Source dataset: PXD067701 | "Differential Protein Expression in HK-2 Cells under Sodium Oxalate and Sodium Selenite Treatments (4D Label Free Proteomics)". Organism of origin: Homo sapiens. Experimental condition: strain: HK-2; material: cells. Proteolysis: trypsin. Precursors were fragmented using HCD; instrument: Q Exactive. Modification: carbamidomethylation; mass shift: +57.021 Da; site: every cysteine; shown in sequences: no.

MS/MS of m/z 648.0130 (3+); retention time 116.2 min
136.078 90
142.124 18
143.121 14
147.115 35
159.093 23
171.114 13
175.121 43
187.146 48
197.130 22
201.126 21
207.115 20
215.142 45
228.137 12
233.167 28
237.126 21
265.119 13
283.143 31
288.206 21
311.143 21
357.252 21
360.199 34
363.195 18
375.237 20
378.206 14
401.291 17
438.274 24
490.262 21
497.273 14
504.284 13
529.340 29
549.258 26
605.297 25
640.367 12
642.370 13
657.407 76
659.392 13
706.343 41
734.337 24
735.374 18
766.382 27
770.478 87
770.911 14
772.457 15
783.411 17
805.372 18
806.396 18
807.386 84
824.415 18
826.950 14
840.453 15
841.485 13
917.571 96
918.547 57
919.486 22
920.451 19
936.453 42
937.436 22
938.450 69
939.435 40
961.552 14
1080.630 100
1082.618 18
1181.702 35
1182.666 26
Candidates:
1) K[+43.0058]LFIGGLSFETTDDSLR 0.70
2) [+43.0058]-KLFIGGLSFETTDDSLR 0.15
These differ only in where the modification sits.
Protein's organism: Homo sapiens
What each peak is, assuming the first: y1 175.12; y2 288.21; y3 375.24; y4 490.26; y5 605.30; y6 706.34; y7 807.39; b6 659.39; b7 772.46; y4-NH3²⁺ 237.13; b6-NH3 642.37; b8-H2O 841.49